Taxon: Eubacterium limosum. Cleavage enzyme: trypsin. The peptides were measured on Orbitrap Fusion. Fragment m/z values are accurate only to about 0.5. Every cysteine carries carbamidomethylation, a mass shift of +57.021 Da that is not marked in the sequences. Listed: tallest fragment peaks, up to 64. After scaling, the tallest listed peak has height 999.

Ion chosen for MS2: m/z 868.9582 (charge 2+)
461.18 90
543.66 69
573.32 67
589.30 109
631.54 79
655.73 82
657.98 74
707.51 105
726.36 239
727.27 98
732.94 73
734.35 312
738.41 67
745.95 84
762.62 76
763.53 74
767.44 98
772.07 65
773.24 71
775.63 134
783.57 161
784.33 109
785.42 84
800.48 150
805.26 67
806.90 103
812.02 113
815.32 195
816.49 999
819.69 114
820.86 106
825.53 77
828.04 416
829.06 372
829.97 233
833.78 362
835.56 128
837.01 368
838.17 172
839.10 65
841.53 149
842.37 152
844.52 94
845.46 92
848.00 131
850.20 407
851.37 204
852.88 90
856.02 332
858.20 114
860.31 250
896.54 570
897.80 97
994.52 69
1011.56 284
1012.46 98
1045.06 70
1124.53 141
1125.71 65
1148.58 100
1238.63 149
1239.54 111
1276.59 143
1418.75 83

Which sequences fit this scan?
AVVTQNIDGLHQAAGSR - 99%

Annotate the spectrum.
y5 (461.18); y6 (589.30); y7 or b7 (726.36); y14^2 (734.35); b15^2 (738.41); y16^2 (833.78); b8 (841.53); y9 (896.54); y10 or b10 (1011.56); y11 (1124.53); y11 13C (1125.71); b11 (1148.58); y12 (1238.63); y12 13C (1239.54); b12 (1276.59); b14 (1418.75)

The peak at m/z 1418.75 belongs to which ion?
m/z 1418.75 is identified as b14, representing the first 14 residues (AVVTQNIDGLHQAA), charge 1+.